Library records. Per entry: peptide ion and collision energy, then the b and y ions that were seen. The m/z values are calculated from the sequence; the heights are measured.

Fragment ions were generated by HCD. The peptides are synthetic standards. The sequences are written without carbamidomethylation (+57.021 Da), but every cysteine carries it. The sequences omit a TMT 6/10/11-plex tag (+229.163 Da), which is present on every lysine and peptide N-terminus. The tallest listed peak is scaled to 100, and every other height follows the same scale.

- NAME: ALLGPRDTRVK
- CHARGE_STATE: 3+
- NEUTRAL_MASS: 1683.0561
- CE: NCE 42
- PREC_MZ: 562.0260
• (301.207 18) (b1)
• (316.226 2) (y3^2)
• (366.750 100) (y4^2)
• (376.276 22) (y1)
• (414.291 22) (b2)
• (419.279 5) (b6^2)
• (424.264 6) (y5^2)
• (475.344 17) (y2)
• (476.793 11) (b7^2)
• (527.375 14) (b3)
• (550.841 1) (y7^2)
• (579.351 3) (y8^2)
• (584.397 14) (b4)
• (605.367 4) (b9^2)
• (631.445 1) (y3)
• (635.893 2) (y9^2)
• (654.901 1) (b10^2)
• (692.435 3) (y10^2)
• (732.493 11) (y4)
• (837.551 2) (b6)
• (847.520 2) (y5)
• (952.578 16) (b7)
//

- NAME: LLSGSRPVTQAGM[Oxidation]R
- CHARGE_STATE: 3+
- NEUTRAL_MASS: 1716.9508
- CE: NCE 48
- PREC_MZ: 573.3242
• (175.119 92) (y1)
• (322.154 3) (y2)
• (340.163 4) (y6^2)
• (343.254 100) (b1)
• (379.176 1) (y3)
• (422.266 25) (b6^2)
• (450.213 2) (y4)
• (456.338 55) (b2)
• (470.793 3) (b7^2)
• (520.327 8) (b8^2)
• (543.370 31) (b3)
• (570.851 9) (b9^2)
• (600.392 25) (b4)
• (634.880 15) (b10^2)
• (670.398 8) (b11^2)
• (679.319 1) (y6)
• (687.424 15) (b5)
• (698.909 6) (b12^2)
• (778.388 1) (y7)
//

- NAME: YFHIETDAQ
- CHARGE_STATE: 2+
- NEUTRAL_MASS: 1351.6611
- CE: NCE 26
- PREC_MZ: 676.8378
• (147.076 8) (y1)
• (218.114 6) (y2)
• (333.140 1) (y3)
• (393.234 2) (b1)
• (395.726 6) (b4^2)
• (434.188 4) (y4)
• (460.247 25) (b5^2)
• (510.771 12) (b6^2)
• (540.302 6) (b2)
• (563.231 3) (y5)
• (568.285 100) (b7^2)
• (603.803 59) (b8^2)
• (790.445 17) (b4)
• (919.488 17) (b5)
• (1020.535 2) (b6)
• (1135.562 9) (b7)
• (1206.599 8) (b8)
//

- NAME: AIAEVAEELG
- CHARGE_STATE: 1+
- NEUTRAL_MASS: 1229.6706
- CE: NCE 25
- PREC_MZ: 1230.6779
• (301.207 9) (b1)
• (414.291 24) (b2)
• (485.328 20) (b3)
• (614.371 53) (b4)
• (713.440 81) (b5)
• (784.477 53) (b6)
• (913.519 59) (b7)
• (930.478 1) (y9)
• (1042.562 100) (b8)
• (1155.646 81) (b9)
//

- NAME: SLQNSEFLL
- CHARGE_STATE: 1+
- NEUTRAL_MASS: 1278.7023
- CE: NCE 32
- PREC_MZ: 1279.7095
• (317.202 38) (b1)
• (430.286 46) (b2)
• (558.345 59) (b3)
• (672.388 47) (b4)
• (759.420 34) (b5)
• (888.462 100) (b6)
• (1035.531 94) (b7)
• (1148.615 56) (b8)
//

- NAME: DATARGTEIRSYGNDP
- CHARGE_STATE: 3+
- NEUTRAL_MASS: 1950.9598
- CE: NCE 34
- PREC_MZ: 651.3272
• (116.071 100) (y1)
• (231.098 40) (y2)
• (345.197 80) (b1)
• (372.714 80) (b5^2)
• (516.270 100) (b8^2)
• (517.282 40) (b3)
• (572.812 20) (b9^2)
• (588.319 20) (b4)
• (804.392 80) (y15^2)
• (921.442 20) (y8)
//

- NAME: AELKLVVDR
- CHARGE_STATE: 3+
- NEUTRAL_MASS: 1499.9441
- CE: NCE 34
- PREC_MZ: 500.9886
• (175.119 67) (y1)
• (450.800 22) (b4^2)
• (507.342 22) (b5^2)
• (556.876 33) (b6^2)
• (606.410 11) (b7^2)
• (663.924 100) (b8^2)
//

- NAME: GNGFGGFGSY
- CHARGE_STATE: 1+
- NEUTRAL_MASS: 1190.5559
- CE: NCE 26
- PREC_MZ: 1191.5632
• (287.192 7) (b1)
• (401.235 28) (b2)
• (458.256 22) (b3)
• (587.246 2) (y6)
• (605.324 76) (b4)
• (662.346 44) (b5)
• (719.367 48) (b6)
• (734.314 3) (y7)
• (791.336 4) (y8)
• (866.436 100) (b7)
• (905.379 8) (y9)
• (923.457 62) (b8)
• (1010.489 95) (b9)
//

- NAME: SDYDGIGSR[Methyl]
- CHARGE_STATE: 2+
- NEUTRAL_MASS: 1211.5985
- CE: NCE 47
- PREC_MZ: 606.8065
• (189.135 93) (y1)
• (276.167 8) (y2)
• (317.202 22) (b1)
• (333.188 11) (y3)
• (432.229 76) (b2)
• (446.272 4) (y4)
• (503.294 100) (y5)
• (595.292 16) (b3)
• (618.321 4) (y6)
• (710.319 41) (b4)
• (767.341 42) (b5)
• (781.384 13) (y7)
• (880.425 3) (b6)
• (896.411 2) (y8)
• (937.446 3) (b7)
//

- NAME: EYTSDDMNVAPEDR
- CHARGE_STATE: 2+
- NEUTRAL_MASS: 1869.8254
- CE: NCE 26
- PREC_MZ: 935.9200
• (175.119 94) (y1)
• (290.146 26) (y2)
• (359.213 39) (b1)
• (516.241 37) (y4)
• (522.276 14) (b2)
• (587.278 35) (y5)
• (623.324 15) (b3)
• (686.347 7) (y6)
• (710.356 7) (b4)
• (825.383 60) (b5)
• (931.430 97) (y8)
• (940.410 100) (b6)
• (1046.457 58) (y9)
• (1071.450 16) (b7)
• (1161.484 9) (y10)
• (1185.493 21) (b8)
• (1248.516 16) (y11)
• (1284.562 44) (b9)
• (1349.564 24) (y12)
• (1355.599 61) (b10)
• (1512.627 25) (y13)
• (1581.694 18) (b12)
• (1696.721 32) (b13)
//